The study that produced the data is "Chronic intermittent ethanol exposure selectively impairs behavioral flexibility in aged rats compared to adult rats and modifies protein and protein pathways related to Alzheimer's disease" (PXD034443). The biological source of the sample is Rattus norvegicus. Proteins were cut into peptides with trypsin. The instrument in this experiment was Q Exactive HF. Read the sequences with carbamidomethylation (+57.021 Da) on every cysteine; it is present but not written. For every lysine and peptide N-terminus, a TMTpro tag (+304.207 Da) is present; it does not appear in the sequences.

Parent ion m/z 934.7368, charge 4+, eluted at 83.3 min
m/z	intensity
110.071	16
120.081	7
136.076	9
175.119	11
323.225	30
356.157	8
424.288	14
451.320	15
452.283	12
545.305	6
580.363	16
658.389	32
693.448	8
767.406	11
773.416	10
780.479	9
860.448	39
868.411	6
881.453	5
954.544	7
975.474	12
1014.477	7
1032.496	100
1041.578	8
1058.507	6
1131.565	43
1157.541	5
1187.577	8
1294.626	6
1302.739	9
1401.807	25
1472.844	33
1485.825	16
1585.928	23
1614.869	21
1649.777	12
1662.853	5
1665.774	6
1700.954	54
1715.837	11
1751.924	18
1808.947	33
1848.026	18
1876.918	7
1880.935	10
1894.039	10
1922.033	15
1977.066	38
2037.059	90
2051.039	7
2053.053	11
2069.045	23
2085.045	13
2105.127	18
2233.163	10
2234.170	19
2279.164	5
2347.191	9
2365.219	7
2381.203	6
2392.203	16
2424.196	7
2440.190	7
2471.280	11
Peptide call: EKLCYVALDFEQEM[Oxidation]ATAASSSSLEK
ID confidence: 0.99
Not ruled out: nothing close
PTMs: oxidation on M14 | Formula: C144[13C]21H266N32[15N]6O54S2 | Theoretical neutral mass: 3734.9205 Da | Backbone bonds with an ion: 16 of 24
Annotation: 451.320: y1; 580.363: y2; 693.448: y3; 780.479: y4; 954.544: y6; 1041.578: y7; 1302.739: b5; 1401.807: b6; 1472.844: b7; 1585.928: b8; 1700.954: b9; 1848.026: b10; 1977.066: b11; 2105.127: b12; 2234.170: b13; 2381.203: b14; 120.081: imm F; 136.076: imm Y